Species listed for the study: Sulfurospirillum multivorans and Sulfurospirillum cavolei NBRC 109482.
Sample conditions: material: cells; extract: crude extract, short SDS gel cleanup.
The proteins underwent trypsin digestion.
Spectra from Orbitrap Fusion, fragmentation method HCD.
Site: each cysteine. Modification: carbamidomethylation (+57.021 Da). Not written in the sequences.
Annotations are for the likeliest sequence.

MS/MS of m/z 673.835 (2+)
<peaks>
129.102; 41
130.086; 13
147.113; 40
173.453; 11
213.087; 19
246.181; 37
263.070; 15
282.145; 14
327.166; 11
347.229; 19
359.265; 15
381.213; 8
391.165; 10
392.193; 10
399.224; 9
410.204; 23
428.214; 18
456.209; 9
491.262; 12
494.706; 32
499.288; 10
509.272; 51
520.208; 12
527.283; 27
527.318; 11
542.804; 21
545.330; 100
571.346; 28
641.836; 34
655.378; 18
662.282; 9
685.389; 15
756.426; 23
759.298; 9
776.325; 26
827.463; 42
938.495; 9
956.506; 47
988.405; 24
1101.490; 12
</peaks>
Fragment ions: 147.11 -> y1 | 246.18 -> y2 | 359.27 -> y3 | 571.35 -> y5 | 685.39 -> y6 | 756.43 -> y7 | 827.46 -> y8 | 956.51 -> y9 | 542.80 -> y10++ | 263.07 -> b2 | 391.17 -> b3 | 520.21 -> b4 | 662.28 -> b6 | 776.33 -> b7 | 988.41 -> b9 | 494.71 -> b9++ | 1101.49 -> b10 | 129.10 -> y1-H2O | 130.09 -> y1-NH3 | 938.50 -> y9-H2O | 327.17 -> b3-CH4SO | 456.21 -> b4-CH4SO | 759.30 -> b7-NH3 | 641.84 -> precursor-CH4SO++ | 213.09 -> int PD
Proposed peptide: M[Oxidation]DKEAANPDLVK
Confidence: 99%
Order not shown by the fragments: M1-D2, P8-D9